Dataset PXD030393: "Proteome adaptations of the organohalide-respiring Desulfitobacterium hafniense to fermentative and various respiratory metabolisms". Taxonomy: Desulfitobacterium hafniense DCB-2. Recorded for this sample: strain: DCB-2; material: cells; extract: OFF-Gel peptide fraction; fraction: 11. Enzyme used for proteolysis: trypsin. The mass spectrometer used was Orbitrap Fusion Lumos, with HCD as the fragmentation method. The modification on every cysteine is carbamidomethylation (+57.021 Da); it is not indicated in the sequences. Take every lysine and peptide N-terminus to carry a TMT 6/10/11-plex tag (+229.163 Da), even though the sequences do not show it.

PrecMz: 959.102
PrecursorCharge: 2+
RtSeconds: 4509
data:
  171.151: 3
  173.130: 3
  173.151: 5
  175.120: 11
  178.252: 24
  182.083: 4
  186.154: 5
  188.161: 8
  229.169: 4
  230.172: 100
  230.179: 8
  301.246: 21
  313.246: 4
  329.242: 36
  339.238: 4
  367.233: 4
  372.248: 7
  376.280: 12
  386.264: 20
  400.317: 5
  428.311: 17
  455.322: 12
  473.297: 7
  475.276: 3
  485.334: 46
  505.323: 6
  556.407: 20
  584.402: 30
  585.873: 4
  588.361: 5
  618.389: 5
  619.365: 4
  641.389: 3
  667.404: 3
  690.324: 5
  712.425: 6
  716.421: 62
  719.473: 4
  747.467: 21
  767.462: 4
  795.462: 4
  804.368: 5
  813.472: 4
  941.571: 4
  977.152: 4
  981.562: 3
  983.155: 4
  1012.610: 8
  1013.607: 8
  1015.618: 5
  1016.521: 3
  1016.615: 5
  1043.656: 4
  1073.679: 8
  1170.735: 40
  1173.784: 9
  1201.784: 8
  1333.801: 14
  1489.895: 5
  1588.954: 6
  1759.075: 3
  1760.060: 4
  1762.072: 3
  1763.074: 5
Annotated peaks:
m/z 230.17: cleaved tag
m/z 301.25: a1
m/z 329.24: b1
m/z 376.28: y1
m/z 400.32: a2
m/z 428.31: b2
m/z 455.32: internal-PK
m/z 485.33: b3
m/z 505.32: y2
m/z 556.41: a4
m/z 584.40: b4
m/z 585.87: y6(2+)
m/z 618.39: internal-YPK
m/z 619.37: y3
m/z 667.40: y7(2+)
m/z 716.42: y4
m/z 719.47: a5
m/z 747.47: b5
m/z 795.46: internal-PKPNE
m/z 1073.68: y5
m/z 1170.74: y6
m/z 1173.78: a7
m/z 1201.78: b7
m/z 1333.80: y7
m/z 1489.90: y9
m/z 1588.95: y10
Sequence: VVGVYPKPNEK (confidence 0.99)
PTMs: only the fixed ones | Elemental formula: C81[13C]12H152N17[15N]3O22 | Matched intensity: 69% | Source protein: Transcription termination/antitermination protein NusA (nusA, B8FR09) | Protein positions: 292-302 | Precursor neutral mass: 1916.189 Da | Residues the ladder does not order: none